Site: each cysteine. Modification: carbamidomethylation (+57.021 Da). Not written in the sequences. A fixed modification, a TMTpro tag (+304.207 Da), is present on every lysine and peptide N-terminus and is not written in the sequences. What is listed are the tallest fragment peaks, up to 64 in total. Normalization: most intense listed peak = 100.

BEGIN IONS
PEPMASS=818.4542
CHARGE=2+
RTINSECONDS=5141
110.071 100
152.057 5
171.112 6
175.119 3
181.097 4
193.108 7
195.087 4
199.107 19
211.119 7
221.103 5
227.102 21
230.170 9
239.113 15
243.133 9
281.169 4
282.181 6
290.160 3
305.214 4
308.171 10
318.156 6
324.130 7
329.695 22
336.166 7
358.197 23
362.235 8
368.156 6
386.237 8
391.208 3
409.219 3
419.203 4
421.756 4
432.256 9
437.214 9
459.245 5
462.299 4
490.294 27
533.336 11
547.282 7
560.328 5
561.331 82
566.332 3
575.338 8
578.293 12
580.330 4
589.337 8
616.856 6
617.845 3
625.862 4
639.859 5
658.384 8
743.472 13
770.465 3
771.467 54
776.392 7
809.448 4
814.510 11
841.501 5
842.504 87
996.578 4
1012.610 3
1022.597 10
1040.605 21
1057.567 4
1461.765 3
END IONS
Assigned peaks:
110.071 immonium H
171.112 internal PT-CO
181.097 internal PT-H2O
199.107 internal PT
211.119 internal TH-CO
221.103 internal TH-H2O
227.102 internal PE
239.113 internal TH
243.133 y2-H2O
282.181 internal APL
305.214 cleaved tag
318.156 internal PTH-H2O
336.166 internal PTH
358.197 y3
362.235 b1
437.214 internal PTHT
459.245 y4
462.299 a2
490.294 b2
533.336 a3
561.331 b3
578.293 y5-H2O
580.330 b9-H2O²⁺
589.337 b9²⁺
639.859 b10²⁺
658.384 b4
743.472 a5
771.467 b5
776.392 y7-H2O
809.448 p-H2O²⁺
814.510 a6
842.504 b6
1012.610 a8
1022.597 b8-H2O
1040.605 b8
1057.567 y10-H2O
Proposed peptide: GQAPLAPTHTPEL - 0.99
Chemical formula: C67[13C]7H119N17[15N]2O22
Monoisotopic mass: 1634.8953 Da
Matched intensity: 79%
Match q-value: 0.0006
Protein: Popeye domain-containing protein 2 (POPDC2, Q9HBU9)
Protein positions: 352-364
Protein's organism: Homo sapiens
Residues the ladder does not order: P7-T8, P11-L13

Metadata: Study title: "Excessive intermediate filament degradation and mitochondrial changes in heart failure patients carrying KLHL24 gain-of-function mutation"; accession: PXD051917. Sample source (organism): Homo sapiens. Digestion protease: trypsin. Instrument: Orbitrap Exploris 480, HCD.